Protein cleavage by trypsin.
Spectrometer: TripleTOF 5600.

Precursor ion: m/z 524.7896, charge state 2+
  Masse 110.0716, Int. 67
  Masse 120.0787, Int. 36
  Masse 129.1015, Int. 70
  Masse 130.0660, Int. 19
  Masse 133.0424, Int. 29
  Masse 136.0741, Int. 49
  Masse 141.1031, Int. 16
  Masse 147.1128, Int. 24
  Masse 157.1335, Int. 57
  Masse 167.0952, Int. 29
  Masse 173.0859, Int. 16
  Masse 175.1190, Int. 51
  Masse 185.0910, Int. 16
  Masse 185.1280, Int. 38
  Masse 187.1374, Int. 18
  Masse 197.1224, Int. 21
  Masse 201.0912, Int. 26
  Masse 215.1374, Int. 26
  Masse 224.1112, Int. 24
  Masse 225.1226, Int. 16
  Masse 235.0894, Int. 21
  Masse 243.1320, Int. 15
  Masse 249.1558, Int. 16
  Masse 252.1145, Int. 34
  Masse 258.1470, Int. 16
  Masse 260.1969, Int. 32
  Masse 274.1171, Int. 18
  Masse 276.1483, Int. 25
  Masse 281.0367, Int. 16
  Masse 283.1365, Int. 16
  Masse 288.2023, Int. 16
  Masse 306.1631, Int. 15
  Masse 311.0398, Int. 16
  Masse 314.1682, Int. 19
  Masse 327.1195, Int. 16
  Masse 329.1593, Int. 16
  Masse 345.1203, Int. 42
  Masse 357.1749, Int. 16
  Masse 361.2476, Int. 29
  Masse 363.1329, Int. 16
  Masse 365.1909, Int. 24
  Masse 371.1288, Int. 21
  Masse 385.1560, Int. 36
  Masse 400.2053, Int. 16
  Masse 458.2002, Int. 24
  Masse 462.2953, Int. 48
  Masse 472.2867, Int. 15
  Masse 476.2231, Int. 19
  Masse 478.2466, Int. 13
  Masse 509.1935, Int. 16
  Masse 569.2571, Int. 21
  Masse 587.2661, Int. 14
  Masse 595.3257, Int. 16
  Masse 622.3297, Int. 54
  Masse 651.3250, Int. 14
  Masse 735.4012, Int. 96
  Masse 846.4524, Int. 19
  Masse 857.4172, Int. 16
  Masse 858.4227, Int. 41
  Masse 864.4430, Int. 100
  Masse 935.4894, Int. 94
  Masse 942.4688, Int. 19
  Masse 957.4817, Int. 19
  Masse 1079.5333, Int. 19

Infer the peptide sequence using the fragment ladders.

A precursor at m/z 524.7896 with charge 2+ means a neutral mass of 1047.565 Da.

The y ladder begins at 19.018 (water plus a proton) and is read from the C-terminus:
y1 147.1128: +128.0950 = K
y2 260.1969: +113.0841 = L/I
y3 361.2476: +101.0507 = T
y4 462.2953: +101.0477 = T
y5 622.3297: +160.0344 = C(+57.02)
y6 735.4012: +113.0715 = L/I
y7 864.4430: +129.0418 = E
y8 935.4894: +71.0464 = A
Spacing between the final y ion and MH+: 113.08 = L/I

Reading from the N-terminal end, the b series starts at a proton (1.007):
b2 185.1280: +184.1207 = a gap that may be A + L/I (this step gives no order)
b3 314.1682: +129.0402 = E

The spectrum is assigned to LAELC[Carbamidomethyl]TTLK, calculated mass 1047.563 Da. Telling L from I takes more than these masses.

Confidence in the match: 99%
Ions assigned: y1-18 at 129.10 | immonium C(cam) at 133.04 | y1 at 147.11 | a2 at 157.13 | b2 at 185.13 | y2 at 260.20 | b3 at 314.17 | internal C[Carbamidomethyl]TT-18 at 345.12 | y3 at 361.25 | internal C[Carbamidomethyl]TT at 363.13 | y4 at 462.30 | y5 at 622.33 | y6 at 735.40 | y7-18 at 846.45 | y7 at 864.44 | y8 at 935.49